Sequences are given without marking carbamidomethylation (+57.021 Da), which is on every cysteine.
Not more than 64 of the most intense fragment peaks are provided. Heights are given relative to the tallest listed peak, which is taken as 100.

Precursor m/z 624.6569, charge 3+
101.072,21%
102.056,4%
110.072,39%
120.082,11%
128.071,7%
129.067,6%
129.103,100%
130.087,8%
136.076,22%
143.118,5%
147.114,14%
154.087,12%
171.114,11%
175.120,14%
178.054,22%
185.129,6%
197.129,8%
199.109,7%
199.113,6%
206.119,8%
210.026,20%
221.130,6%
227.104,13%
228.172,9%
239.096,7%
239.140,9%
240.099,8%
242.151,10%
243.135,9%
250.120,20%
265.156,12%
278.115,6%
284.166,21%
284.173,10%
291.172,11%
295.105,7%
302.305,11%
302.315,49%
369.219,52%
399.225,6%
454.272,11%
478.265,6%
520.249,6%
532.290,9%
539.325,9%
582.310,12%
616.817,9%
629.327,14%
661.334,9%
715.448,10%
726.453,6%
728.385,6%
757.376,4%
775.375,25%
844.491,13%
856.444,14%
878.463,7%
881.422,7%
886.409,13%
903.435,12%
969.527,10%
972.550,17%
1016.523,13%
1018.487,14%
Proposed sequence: VKELEEQLQNETFHK
Chance of being right: 99%
Modifications: none
Theoretical neutral mass: 1870.9425 Da
Matched intensity: 40%
Cleavages seen: 9 of 14
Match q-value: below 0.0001
From protein: Shootin-1 (SHTN1, A0A3Q1MCX8)
Location: 287-301
Species: Bos taurus
Precursor neutral mass: 1870.949 Da
What each peak is:
* 147.114 = y1
* 284.173 = y2
* 532.290 = y4
* 661.334 = y5
* 775.375 = y6
* 903.435 = y7
* 1016.523 = y8
* 228.172 = b2
* 728.385 = b6
* 856.444 = b7
* 969.527 = b8
* 129.103 = y1-18
* 130.087 = y1-17
* 886.409 = y7-17
* 582.310 = b5-17
* 291.172 = b5-18^2
* 101.072 = immonium Q
* 102.056 = immonium E
* 110.072 = immonium H
* 120.082 = immonium F

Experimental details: The sample was obtained from Bos taurus. The study tests whether a physiologically relevant residual level of MEHP (20 nM) during in vitro maturation of bovine oocytes alters the oocytes and the blastocysts derived from them. The oocytes were matured with or without MEHP for 22 h, and a feasibility proteomic comparison was made on pools of 200 mature oocytes per group (control and MEHP). Sample details: material: in vitro matured oocytes (pool of 200). Enzymatic digestion was performed using trypsin. The measurements were made on Q Exactive.